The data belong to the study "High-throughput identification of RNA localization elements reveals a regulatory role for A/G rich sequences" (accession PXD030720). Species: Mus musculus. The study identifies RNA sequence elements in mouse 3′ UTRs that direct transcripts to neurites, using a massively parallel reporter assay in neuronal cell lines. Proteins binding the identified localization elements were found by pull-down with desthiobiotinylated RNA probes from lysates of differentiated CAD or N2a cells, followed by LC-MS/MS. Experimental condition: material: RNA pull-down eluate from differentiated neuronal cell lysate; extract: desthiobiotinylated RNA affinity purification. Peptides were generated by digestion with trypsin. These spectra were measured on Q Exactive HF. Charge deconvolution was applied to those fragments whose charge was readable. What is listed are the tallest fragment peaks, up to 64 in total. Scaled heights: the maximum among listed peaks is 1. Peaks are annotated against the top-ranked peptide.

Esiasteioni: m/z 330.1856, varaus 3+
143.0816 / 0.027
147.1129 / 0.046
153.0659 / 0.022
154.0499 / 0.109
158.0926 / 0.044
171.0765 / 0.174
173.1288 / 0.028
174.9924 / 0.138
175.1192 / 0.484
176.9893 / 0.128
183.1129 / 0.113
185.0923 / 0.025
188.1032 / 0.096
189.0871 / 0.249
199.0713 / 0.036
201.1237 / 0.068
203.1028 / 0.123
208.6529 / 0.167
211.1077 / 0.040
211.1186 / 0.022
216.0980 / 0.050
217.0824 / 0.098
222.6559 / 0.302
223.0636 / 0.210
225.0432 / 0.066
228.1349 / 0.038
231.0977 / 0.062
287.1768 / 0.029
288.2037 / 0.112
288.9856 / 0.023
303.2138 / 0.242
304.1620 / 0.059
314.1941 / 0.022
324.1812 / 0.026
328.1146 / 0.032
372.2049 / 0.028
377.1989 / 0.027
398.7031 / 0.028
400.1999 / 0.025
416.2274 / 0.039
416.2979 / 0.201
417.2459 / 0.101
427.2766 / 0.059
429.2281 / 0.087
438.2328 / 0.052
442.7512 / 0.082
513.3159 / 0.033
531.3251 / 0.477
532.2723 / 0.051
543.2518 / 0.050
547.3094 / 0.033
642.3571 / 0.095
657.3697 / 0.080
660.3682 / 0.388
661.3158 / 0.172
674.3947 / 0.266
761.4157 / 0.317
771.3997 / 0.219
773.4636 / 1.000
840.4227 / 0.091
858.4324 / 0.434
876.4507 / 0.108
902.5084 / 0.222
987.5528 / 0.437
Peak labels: y1 +R 175.1192 | y2 +K 303.2138 | y3 +I 416.2979 | y3²⁺ 208.6529 | y4 +D 531.3251 | y5 +E 660.3682 | y6 +T 761.4157 | y7²⁺ +N 438.2328 | b2 +LN 228.1349 | y1-NH3 158.0926 | y4-H2O 513.3159 | y5-H2O 642.3571 | y6-H2O²⁺ 372.2049 | y7-NH3 858.4324 | y7-H2O²⁺ 429.2281 | b2-NH3 211.1077 | prec-H2O³⁺ 324.1812
Peptide matches:
1. LNTEDIKR (confidence 0.99)
Elemental formula: C41H73N13O15
Backbone bonds with an ion: 7 of 7
From protein: ATP-citrate synthase (Acly, Q91V92)
Protein positions: 160-167
Precursor neutral mass: 987.535 Da